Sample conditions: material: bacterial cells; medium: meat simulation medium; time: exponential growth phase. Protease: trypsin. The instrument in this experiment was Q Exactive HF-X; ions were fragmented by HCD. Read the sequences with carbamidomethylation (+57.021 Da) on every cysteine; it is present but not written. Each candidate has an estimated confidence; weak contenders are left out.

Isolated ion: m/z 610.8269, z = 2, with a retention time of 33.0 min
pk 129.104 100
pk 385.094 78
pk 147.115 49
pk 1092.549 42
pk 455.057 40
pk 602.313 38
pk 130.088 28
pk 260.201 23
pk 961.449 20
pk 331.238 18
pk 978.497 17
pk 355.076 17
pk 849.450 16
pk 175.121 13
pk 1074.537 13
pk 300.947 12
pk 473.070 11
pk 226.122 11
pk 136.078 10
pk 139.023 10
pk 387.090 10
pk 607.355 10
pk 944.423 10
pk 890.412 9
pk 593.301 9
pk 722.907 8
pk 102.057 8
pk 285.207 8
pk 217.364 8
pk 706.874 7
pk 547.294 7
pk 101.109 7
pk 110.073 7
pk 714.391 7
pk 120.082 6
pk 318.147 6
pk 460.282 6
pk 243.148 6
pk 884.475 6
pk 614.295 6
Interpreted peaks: 101.11 -> a1; 102.06 -> imm. E; 120.08 -> imm. F; 129.10 -> y1-H2O; 130.09 -> y1-NH3; 147.12 -> y1; 226.12 -> b2-NH3; 243.15 -> b2; 260.20 -> y2; 331.24 -> y3; 460.28 -> y4; 602.31 -> parent-NH3++; 607.36 -> y5; 614.30 -> b5; 849.45 -> y7; 890.41 -> b7; 944.42 -> b8-NH3; 961.45 -> b8; 978.50 -> y8; 1074.54 -> b9; 1092.55 -> y9
First choice: KNENQFEALK - very strong
Modifications: none
Precursor mass error: +16.0 ppm
Matched intensity: 62%
Bond coverage: 8 of 9
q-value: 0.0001